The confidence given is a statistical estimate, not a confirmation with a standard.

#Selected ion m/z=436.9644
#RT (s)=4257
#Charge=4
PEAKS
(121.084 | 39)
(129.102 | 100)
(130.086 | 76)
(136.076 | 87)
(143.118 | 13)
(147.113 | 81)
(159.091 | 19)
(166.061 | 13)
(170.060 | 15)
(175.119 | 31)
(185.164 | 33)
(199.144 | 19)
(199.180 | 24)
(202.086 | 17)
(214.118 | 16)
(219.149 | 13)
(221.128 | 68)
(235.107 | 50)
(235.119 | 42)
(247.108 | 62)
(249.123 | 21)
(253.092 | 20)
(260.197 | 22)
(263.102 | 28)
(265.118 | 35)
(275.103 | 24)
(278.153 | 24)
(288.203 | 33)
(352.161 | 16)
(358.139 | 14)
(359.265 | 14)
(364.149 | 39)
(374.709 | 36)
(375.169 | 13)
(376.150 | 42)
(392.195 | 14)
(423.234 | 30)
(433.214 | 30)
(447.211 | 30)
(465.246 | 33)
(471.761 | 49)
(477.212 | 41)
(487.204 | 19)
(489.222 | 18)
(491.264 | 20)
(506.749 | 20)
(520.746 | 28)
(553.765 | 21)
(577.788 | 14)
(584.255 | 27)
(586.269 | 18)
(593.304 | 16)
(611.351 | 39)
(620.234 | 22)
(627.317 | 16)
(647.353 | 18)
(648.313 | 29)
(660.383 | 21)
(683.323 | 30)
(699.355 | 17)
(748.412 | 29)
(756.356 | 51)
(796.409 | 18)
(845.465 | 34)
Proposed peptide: EYTFDFPPHHDVIK
Estimated confidence: 99%
Elemental formula: C83H113N19O23
Bond coverage: 7 of 13
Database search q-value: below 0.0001
Protein match: Sarcosine dehydrogenase, mitochondrial (sardh, A0A8C4NZ72)
Position in protein: 542-555
Protein's organism: Dicentrarchus labrax
Measured neutral mass: 1743.828 Da
Explained peaks:
m/z 129.102: y1-H2O
m/z 130.086: y1-NH3
m/z 136.076: imm Y
m/z 147.113: y1
m/z 260.197: y2
m/z 265.118: a2
m/z 275.103: b2-H2O
m/z 352.161: internal-HDV
m/z 359.265: y3
m/z 364.149: internal-TFD
m/z 374.709: y6++
m/z 376.150: b3-H2O
m/z 423.234: y7++
m/z 465.246: internal-HDVI
m/z 471.761: y8++
m/z 487.204: internal-PHHD
m/z 489.222: internal-HHDV
m/z 584.255: internal-PPHHD
m/z 586.269: internal-PHHDV
m/z 611.351: y5
m/z 683.323: internal-PPHHDV
m/z 699.355: internal-PHHDVI
m/z 748.412: y6
m/z 845.465: y7

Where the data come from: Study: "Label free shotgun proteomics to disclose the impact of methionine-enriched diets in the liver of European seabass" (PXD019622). The biological material was derived from Dicentrarchus labrax. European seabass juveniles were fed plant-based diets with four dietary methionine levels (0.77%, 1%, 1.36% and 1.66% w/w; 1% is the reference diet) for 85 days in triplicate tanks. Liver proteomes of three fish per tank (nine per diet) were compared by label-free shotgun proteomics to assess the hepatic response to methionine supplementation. Digestion enzyme: trypsin. Data were collected on Q Exactive.